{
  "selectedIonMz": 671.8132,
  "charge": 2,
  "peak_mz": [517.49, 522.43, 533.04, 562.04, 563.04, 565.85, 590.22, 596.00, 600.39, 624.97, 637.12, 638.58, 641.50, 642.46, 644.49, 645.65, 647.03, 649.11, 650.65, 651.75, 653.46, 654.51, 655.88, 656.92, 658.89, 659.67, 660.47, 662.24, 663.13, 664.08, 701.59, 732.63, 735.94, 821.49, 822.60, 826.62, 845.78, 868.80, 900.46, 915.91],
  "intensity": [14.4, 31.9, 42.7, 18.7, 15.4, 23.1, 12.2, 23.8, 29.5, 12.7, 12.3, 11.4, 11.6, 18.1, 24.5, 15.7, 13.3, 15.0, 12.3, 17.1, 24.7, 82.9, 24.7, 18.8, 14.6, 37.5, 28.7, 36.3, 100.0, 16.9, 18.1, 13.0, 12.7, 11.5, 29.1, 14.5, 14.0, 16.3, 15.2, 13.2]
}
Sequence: YDNQYHSLFR, 99%
Modifications: none
Chemical formula: C61H83N17O18
Error: +1.2 ppm
Explained intensity: 28%
Observed mass: 1341.612 Da
Residues whose order the peaks leave open: Y1-D2, N3-Q4, S7-R10
Matched peaks: y4 at 522.43, y5 at 659.67, y6 at 822.60, y8++ at 533.04, b6 at 821.49, p-H2O++ at 663.13

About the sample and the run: Sample species: Selaginella moellendorffii. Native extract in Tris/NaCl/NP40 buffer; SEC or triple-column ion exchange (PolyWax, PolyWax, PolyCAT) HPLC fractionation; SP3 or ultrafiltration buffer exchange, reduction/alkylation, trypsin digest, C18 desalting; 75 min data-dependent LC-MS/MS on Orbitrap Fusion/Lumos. Sample details: run type: fraction series; material: green tissue; extract: native protein extract, size exclusion chromatography; fraction: SEC fraction 04. Enzyme used for proteolysis: trypsin. The instrument used was Orbitrap Fusion Lumos. Low-resolution MS/MS; allow 0.5 m/z on fragment masses.